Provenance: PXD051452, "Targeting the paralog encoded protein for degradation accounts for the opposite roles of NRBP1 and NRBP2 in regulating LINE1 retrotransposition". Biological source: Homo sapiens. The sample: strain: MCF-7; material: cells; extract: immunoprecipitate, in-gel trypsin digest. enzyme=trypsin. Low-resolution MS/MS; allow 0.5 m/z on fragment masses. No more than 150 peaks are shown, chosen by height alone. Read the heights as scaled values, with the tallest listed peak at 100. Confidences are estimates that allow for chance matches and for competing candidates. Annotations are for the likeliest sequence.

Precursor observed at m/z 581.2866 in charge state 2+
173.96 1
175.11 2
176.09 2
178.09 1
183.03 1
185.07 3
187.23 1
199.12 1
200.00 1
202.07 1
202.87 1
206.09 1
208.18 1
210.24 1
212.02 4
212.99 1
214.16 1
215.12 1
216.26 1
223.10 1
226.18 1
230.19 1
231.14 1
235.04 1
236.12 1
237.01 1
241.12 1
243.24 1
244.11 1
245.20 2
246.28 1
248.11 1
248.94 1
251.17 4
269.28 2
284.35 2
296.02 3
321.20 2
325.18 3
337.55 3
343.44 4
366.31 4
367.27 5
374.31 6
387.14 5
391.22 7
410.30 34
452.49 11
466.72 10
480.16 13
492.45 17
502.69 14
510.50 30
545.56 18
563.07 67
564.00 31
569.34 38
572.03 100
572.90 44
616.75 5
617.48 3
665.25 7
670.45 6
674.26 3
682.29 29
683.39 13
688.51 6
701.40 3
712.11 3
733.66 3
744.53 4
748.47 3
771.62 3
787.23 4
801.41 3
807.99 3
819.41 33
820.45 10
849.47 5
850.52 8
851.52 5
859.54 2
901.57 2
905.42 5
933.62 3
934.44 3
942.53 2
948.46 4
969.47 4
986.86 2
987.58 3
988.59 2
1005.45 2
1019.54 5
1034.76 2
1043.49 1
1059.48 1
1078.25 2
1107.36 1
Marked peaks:
391.22  y3 +SER
492.45  y4 +T
682.29  y5 +W(+3.99)
819.41  y6 +H
410.30  y6^2+
466.72  y7^2+ +L
1019.54  y8 +S
510.50  y8^2+
545.56  y9^2+ +A
480.16  b5
670.45  b6 +W(+3.99)
987.58  b9 +TSE
665.25  y5-NH3
801.41  y6-H2O
212.02  b3-H2O
325.18  b4-H2O
969.47  b9-H2O
572.03  parent-H2O^2+
683.39  y5 isotope
820.45  y6 isotope
988.59  b9 isotope
Putative IDs:
1) AASLHW(+3.99)TSER, probability 90%
Mods: oxidation to kynurenine on W6
Formula: C49H76N16O17
Precursor mass error: +1.0 ppm
Bond coverage: 8 of 9
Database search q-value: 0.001
Protein: Succinate dehydrogenase [ubiquinone] cytochrome b small subunit, mitochondrial (SDHD, O14521)
Residues: 61-70
Protein's organism: Homo sapiens
Neutral mass: 1160.559 Da
Order not shown by the fragments: S8-E9